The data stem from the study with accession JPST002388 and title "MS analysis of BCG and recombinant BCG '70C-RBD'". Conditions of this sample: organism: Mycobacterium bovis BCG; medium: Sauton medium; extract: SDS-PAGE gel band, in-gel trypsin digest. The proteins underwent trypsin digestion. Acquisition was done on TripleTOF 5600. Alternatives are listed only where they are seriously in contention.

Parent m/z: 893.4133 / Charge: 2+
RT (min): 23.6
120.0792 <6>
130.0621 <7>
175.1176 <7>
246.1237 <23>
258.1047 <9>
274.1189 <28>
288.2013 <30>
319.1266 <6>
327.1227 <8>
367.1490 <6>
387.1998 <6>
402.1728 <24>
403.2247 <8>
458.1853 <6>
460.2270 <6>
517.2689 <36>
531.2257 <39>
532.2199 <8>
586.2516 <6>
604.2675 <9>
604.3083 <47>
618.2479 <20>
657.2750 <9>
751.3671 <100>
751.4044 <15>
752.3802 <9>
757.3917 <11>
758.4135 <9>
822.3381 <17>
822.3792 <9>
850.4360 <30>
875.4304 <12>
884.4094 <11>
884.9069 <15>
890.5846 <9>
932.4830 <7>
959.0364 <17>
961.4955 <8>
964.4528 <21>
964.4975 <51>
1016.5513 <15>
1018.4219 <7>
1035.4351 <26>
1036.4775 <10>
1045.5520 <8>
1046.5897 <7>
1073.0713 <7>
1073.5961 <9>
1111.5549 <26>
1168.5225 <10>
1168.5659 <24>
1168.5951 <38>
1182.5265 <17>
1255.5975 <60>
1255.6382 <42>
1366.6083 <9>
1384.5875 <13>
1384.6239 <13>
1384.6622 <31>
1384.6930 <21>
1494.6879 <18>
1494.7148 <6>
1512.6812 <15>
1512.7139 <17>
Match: SWQESGFNVFSGGDLR [99%]
Formula: C79H112N22O26; Matched intensity: 65%; Backbone bonds with an ion: 13 of 15; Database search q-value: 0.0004; Precursor neutral mass: 1784.812 Da
Fragment annotation: {"120.0792": "imm(F)", "175.1176": "y1", "246.1237": "a2", "258.1047": "QE internal", "274.1189": "b2", "288.2013": "y2", "402.1728": "b3", "403.2247": "y3", "517.2689": "y5", "531.2257": "b4", "604.3083": "y6", "618.2479": "b5", "657.2750": "b6-H2O", "751.3671": "y7", "822.3381": "b7", "850.4360": "y8", "884.4094": "p-H2O²⁺", "884.9069": "p-NH3²⁺", "964.4975": "y9", "1018.4219": "b9-NH3", "1035.4351": "b9", "1111.5549": "y10", "1168.5659": "y11", "1182.5265": "b10", "1255.5975": "y12", "1366.6083": "y13-H2O", "1384.6622": "y13", "1494.6879": "y14-H2O", "1512.7139": "y14"}